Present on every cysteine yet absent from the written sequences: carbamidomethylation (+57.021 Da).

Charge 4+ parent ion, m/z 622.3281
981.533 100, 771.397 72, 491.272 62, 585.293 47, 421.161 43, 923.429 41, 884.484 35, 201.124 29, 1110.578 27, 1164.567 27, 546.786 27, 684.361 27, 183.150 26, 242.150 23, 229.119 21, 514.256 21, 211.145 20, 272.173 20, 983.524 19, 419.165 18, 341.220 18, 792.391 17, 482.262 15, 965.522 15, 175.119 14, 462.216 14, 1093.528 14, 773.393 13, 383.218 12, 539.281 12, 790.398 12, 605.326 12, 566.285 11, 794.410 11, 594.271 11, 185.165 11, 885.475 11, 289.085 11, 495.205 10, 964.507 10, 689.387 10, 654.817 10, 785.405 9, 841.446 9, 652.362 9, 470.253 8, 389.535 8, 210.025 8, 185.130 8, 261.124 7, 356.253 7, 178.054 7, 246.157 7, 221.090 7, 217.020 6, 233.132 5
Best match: MPEHVTLDLGALVEPLSVAMHAR [99%]
PTMs: none | Formula: C109H180N30O32S2 | Calculated monoisotopic mass: 2485.2821 Da | Precursor mass error: +0.5 ppm | Explained intensity: 70% | Source protein: Enoyl reductase (ER) domain-containing protein (FUG_LOCUS251638, A0A2H3HC02) | Species: Gibberella zeae | Order taken from the database: M1-H4, T6-D8, L9-G10
Interpreted peaks:
175.12: y(1)
183.15: int(PL-CO)
185.13: int(AL)
201.12: int(VT)
211.15: int(PL)
229.12: int(LD)
242.15: int(LGA)
246.16: y(2)
341.22: int(GALV)
383.22: y(3)
462.22: b(8)²⁺
482.26: y(9)-H2O²⁺
491.27: y(9)²⁺
495.21: b(4)
514.26: y(4)
546.79: y(10)-H2O²⁺
585.29: y(5)
594.27: b(5)
605.33: y(11)²⁺
684.36: y(6)
771.40: y(7)
790.40: b(7)-H2O
884.48: y(8)
923.43: b(8)
964.51: y(9)-NH3
981.53: y(9)
1093.53: b(10)
1110.58: y(10)
1164.57: b(11)

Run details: Sample organism: Fusarium graminearum. Sample details: extract: stress granule-enriched fraction. The enzyme used for digestion was trypsin. The spectra were recorded on Q Exactive.